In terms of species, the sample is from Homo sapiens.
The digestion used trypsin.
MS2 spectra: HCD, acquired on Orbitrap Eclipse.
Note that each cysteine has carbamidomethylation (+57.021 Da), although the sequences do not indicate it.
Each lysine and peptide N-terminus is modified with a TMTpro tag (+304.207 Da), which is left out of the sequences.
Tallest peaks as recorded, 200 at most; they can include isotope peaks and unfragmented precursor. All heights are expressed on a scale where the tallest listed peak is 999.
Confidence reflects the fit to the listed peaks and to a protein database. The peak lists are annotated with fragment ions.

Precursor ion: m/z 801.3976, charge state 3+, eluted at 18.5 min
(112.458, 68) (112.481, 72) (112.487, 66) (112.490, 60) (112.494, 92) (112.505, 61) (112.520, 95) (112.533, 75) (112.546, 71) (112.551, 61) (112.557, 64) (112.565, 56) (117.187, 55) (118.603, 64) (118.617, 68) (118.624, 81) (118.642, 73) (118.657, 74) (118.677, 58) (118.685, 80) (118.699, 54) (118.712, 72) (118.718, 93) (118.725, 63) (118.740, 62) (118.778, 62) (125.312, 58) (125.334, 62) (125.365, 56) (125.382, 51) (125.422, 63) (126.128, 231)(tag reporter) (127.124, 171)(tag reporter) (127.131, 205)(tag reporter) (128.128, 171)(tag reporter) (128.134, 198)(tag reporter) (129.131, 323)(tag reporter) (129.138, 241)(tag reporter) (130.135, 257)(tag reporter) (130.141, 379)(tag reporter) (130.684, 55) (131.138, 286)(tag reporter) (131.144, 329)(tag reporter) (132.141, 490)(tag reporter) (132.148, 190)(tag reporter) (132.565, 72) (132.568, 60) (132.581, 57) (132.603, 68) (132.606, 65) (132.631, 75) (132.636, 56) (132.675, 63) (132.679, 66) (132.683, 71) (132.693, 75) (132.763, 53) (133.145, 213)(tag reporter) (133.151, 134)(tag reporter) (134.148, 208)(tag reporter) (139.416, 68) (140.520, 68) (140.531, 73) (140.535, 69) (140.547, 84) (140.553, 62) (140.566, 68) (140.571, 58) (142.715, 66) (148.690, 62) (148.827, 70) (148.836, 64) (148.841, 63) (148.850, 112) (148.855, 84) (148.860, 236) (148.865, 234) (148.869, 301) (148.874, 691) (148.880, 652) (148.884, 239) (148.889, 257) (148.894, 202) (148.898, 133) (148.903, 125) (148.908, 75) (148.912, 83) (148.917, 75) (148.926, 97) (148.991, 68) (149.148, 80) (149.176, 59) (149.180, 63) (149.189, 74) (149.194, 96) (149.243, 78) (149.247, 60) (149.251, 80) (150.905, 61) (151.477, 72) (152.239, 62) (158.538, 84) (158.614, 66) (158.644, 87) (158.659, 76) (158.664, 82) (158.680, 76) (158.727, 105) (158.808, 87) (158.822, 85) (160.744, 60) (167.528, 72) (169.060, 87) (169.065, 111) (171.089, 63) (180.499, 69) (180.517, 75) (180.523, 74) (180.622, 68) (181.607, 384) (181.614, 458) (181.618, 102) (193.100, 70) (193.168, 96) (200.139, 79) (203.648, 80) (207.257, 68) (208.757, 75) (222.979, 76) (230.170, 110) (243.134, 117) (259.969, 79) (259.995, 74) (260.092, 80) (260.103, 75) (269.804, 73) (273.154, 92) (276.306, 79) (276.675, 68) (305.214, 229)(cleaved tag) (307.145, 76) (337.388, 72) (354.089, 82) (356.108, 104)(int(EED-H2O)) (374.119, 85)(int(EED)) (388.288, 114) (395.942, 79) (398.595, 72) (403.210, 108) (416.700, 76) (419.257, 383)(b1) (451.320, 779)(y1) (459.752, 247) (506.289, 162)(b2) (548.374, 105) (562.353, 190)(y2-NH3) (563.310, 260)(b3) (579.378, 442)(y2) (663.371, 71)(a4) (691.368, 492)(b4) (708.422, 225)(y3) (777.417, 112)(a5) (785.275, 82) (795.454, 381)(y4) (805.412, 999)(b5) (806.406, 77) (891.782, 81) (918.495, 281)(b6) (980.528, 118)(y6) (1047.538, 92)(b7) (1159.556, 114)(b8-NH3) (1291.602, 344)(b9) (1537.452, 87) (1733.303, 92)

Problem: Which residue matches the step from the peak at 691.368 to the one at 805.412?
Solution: Gap of 114.044 observed, consistent with residue mass 114.043 for asparagine (N).

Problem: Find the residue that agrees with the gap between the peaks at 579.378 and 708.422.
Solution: A difference of 129.044 is observed; it matches glutamate (E), residue mass 129.043.

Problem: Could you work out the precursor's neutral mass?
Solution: Evaluating 3 × (m/z − 1.00728) gives 2401.171 Da.

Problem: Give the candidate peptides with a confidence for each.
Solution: NSGQNLEEDMGQSEQK, 0.99

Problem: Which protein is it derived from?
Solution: GrpE protein homolog 1, mitochondrial (GRPEL1, Q9HAV7), residues 35 to 50.

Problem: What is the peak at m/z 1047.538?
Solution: m/z: 1047.538 | Ion: b7 | Description: the first 7 residues (NSGQNLE), charge 1+

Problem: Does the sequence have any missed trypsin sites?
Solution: No site was missed.